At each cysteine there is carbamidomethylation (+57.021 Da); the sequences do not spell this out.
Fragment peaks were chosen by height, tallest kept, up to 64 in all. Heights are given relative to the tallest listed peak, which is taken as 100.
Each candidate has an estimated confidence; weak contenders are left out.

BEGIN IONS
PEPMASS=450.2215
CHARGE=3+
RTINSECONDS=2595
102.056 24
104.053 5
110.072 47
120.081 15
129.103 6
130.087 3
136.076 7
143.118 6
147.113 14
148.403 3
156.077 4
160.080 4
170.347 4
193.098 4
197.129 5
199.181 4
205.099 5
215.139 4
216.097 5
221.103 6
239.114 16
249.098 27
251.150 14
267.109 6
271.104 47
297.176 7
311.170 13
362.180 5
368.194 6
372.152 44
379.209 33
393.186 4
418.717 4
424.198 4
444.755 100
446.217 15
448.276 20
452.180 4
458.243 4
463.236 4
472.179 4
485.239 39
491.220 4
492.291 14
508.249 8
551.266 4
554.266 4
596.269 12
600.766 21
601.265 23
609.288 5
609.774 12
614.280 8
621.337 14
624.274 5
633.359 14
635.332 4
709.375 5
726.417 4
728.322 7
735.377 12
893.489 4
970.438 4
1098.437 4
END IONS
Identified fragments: [(271.10, "y2"), (372.15, "y3"), (485.24, "y4"), (614.28, "y5"), (728.32, "y6"), (970.44, "y8"), (554.27, "y9^2"), (379.21, "b3"), (492.29, "b4"), (621.34, "b5"), (311.17, "b5^2"), (735.38, "b6"), (368.19, "b6^2"), (596.27, "y5-H2O"), (609.29, "y10-H2O^2"), (609.77, "y10-NH3^2"), (362.18, "b3-NH3"), (424.20, "b7-NH3^2"), (197.13, "LT-H2O internal"), (215.14, "LT internal"), (221.10, "TH-H2O internal"), (239.11, "TH internal"), (251.15, "HL internal"), (508.25, "QHLE internal"), (102.06, "immonium E"), (110.07, "immonium H")]
Potential peptides:
  LQHLENELTHD [0.99]
Elemental formula: C57H89N17O21 | Mass error: +0.6 ppm | Intensity explained: 52% | Backbone bonds with an ion: 8 of 10 | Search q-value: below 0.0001 | Protein match: Alpha-1-antitrypsin (SERPINA1, P01009) | Position in protein: 284-294 | Species: Homo sapiens | Peptide ends: one end was not made by the enzyme

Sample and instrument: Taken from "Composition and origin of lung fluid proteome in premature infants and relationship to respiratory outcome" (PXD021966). Sample organism: Homo sapiens. Experimental condition: material: tracheal aspirate; clinical group: intubated premature infant with lung injury. The digesting enzyme was trypsin. MS instrument: Q Exactive | fragmentation: HCD.